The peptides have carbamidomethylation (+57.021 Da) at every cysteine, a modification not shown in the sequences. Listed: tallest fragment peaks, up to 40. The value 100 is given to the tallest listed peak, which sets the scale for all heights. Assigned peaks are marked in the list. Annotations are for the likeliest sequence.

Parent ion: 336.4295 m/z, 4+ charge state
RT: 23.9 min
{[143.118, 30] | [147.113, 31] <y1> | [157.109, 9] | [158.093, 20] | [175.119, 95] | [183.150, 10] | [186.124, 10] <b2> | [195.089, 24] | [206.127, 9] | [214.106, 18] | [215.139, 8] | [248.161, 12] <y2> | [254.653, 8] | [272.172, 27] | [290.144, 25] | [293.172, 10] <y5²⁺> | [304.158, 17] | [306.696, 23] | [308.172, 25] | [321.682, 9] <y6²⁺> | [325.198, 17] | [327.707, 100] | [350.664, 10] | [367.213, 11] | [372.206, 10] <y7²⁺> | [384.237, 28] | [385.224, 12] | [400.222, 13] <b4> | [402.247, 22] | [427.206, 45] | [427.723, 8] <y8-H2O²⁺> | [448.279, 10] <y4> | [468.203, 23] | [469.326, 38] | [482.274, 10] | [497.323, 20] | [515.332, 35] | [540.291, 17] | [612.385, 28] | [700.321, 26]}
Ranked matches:
  GKVDAETGHISTK | 0.90
Monoisotopic mass: 1341.6888 Da
Precursor error: +0.0 ppm
Intensity explained: 13%
Backbone bonds with an ion: 8 of 12
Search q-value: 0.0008
Observed mass: 1341.689 Da
Order not shown by the fragments: G1-K2, V3-D4, A5-E6, I10-S11
Another precursor seems to contribute: HGICLHDR, 3+, precursor 336.50. Ions: y1 175.119, b2 195.089, b3 308.172, y3 427.206, b4 468.203, y4 540.291, y5 700.321

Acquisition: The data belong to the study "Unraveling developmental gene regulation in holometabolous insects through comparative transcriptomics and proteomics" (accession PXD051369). Taxonomy: Bombyx mori. Sample conditions: material: whole animal; time: pupa, day 3 post-pupation; stage: pupa. Peptides were generated by digestion with trypsin. Mass spectrometer Orbitrap Exploris 480, fragmentation HCD.